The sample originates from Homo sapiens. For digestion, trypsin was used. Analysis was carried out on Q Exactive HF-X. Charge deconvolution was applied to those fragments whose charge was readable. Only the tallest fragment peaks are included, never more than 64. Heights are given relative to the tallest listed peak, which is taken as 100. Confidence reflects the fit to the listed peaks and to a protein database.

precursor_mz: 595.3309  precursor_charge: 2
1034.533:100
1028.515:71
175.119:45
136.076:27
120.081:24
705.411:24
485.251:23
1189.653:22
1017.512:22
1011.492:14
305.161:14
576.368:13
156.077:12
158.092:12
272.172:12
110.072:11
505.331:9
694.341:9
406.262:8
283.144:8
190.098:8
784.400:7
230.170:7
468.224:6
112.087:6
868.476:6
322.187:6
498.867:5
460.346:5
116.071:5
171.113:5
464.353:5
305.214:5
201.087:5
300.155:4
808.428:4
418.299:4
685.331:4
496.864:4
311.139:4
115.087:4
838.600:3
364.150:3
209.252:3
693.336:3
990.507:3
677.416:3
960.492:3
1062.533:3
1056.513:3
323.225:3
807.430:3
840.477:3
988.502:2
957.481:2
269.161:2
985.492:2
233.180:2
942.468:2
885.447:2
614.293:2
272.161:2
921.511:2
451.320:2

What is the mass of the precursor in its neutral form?
1188.647 Da, found by subtracting 1.00728 from the m/z and multiplying the difference by 2.

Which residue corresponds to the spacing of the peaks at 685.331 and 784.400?
Taking the difference yields 99.069, in agreement with valine (V), residue mass 99.068.

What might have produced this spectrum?
[+304.2071]-TVAQ[+0.9840]YFR
Assignment confidence: 99%

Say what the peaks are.
175.119 -> y1, 136.076 -> imm. Y, 120.081 -> imm. F, 705.411 -> b4, 485.251 -> y3, 1189.653 -> parent, 305.161 -> y2-NH3, 576.368 -> b3, 158.092 -> y1-NH3, 505.331 -> b2, 406.262 -> b1, 784.400 -> y6, 468.224 -> y3-NH3, 112.087 -> imm. R-NH3, 868.476 -> b5, 322.187 -> y2, 305.214 -> intact tag, 300.155 -> internal-VAQ[+0.9840], 685.331 -> y5, 364.150 -> internal-AQ[+0.9840]Y, 677.416 -> a4, 840.477 -> a5, 614.293 -> y4

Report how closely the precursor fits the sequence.
That is an error of +0.7 ppm, since the calculated m/z is 595.3305.